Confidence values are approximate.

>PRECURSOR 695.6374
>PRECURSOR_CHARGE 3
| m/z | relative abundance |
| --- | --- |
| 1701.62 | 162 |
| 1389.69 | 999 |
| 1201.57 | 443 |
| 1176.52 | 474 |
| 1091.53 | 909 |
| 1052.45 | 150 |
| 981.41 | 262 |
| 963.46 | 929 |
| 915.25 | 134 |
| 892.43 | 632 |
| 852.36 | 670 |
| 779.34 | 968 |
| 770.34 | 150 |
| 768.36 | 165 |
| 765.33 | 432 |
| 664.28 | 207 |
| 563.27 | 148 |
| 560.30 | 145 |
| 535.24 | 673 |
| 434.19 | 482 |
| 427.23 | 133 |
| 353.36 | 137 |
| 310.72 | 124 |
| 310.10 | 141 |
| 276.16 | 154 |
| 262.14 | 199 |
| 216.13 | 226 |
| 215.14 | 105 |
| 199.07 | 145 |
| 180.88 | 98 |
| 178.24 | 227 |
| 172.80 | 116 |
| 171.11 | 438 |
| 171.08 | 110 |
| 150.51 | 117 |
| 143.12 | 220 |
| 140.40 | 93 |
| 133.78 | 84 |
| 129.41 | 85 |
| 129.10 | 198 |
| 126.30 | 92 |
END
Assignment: ESEISKTEEAESTETGDDK
How sure: 99%
Theoretical neutral mass: 2083.8917 Da
Precursor mass error: -0.6 ppm
Share of listed intensity explained: 29%
Bond coverage: 9 of 18
From protein: SH3 domain-binding glutamic acid-rich protein homolog (LOC113495051, A0A7E5VMD0)
Order not shown by the fragments: E1-S5, K6-E9, G16-D17, D18-K19
Peaks accounted for: y2 (262.14), y4 (434.19), y5 (535.24), y6 (664.28), y7 (765.33), y8 (852.36), y9 (981.41), y10 (1052.45), y14++ (770.34), y1-H2O (129.10), b2-H2O (199.07)

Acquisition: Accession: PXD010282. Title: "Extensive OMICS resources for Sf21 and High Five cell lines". Species in the dataset: Spodoptera frugiperda and Trichoplusia ni. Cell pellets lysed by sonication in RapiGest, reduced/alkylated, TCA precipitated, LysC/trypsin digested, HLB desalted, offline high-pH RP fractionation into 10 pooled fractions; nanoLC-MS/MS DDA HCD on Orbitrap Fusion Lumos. The digest was prepared with trypsin. These are deconvoluted peaks, so an ion of higher charge, the precursor included, can appear at its 1+ m/z.